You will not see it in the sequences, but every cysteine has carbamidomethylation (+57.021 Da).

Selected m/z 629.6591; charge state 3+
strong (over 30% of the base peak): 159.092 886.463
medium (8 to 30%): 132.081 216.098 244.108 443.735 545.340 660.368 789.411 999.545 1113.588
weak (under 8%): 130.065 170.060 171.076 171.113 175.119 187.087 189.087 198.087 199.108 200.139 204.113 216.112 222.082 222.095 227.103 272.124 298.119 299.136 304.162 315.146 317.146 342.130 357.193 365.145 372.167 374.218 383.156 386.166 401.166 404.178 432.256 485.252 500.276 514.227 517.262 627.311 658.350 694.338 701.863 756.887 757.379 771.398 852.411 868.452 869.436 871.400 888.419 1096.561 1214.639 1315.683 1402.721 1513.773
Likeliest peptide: LGWQSTTNLPEDLKER [99%]
Mods: none | Formula: C82H131N23O28 | Mass error: +1.1 ppm | Cleavages seen: 14 of 15 | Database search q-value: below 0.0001 | Stretches of unproven order: L1-G2
Annotated peaks: y7 886.463 | imm. W 159.092 | y4 545.340 | y7²⁺ 443.735 | y5 660.368 | y8 999.545 | int(GW) 244.108 | y9 1113.588 | y6 789.411 | int(QS) 216.098 | y1 175.119 | y10 1214.639 | y12 1402.721 | int(WQ) 315.146 | int(GW-CO) 216.112 | y3 432.256 | y11 1315.683 | y2 304.162 | y13-H2O²⁺ 756.887 | y7-NH3 869.436 | b3 357.193 | int(PED) 342.130 | y8²⁺ 500.276 | y6-H2O 771.398 | y12²⁺ 701.863 | int(QST-H2O) 299.136 | int(PE) 227.103 | y7-H2O 868.452 | y13-NH3²⁺ 757.379 | y9-NH3 1096.561 | b4 485.252 | b2 171.113 | int(STTN) 404.178 | int(PE-CO) 199.108 | int(ST) 189.087 | int(GWQ) 372.167 | int(QS-H2O) 198.087 | int(QST) 317.146 | y11²⁺ 658.350 | b8 888.419 | int(ST-H2O) 171.076 | b8-NH3 871.400

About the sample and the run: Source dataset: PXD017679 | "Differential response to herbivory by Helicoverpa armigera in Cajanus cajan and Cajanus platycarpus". Sample source (organism): Cajanus cajan. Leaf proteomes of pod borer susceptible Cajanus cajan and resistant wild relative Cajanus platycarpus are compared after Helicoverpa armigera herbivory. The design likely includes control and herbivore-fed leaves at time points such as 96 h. Sample details: material: leaf. Protease used: trypsin. Tandem mass spectra were obtained on Q Exactive HF.